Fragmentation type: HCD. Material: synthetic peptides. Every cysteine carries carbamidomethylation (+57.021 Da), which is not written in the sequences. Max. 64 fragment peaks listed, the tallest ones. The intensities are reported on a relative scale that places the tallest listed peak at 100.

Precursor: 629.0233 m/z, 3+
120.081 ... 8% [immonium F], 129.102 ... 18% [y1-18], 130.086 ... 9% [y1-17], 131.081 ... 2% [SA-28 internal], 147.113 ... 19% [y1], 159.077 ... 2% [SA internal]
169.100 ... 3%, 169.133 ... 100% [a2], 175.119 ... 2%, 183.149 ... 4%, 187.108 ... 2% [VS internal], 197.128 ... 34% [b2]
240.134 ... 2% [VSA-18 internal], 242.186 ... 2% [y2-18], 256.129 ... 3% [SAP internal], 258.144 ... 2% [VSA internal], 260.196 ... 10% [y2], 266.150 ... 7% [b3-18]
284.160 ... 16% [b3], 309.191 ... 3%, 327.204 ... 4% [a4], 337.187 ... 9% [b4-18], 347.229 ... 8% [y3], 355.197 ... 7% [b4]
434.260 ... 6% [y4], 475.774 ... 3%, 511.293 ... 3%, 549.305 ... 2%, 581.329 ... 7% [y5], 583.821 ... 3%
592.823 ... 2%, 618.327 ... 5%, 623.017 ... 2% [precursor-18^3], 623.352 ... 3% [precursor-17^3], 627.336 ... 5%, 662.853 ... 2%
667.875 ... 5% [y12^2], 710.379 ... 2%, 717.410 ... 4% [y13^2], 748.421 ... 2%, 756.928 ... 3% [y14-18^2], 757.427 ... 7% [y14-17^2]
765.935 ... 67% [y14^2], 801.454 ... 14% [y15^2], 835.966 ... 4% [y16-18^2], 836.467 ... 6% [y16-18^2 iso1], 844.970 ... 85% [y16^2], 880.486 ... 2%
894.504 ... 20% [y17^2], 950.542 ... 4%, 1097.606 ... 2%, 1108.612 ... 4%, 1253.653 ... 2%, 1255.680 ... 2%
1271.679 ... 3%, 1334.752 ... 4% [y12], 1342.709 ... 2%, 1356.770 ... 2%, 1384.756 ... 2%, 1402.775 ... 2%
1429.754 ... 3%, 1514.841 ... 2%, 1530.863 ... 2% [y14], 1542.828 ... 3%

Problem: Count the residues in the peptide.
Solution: Length: 18 residues.

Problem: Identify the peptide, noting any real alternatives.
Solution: PVSAPVGQLRVAEFSSLK - 0.99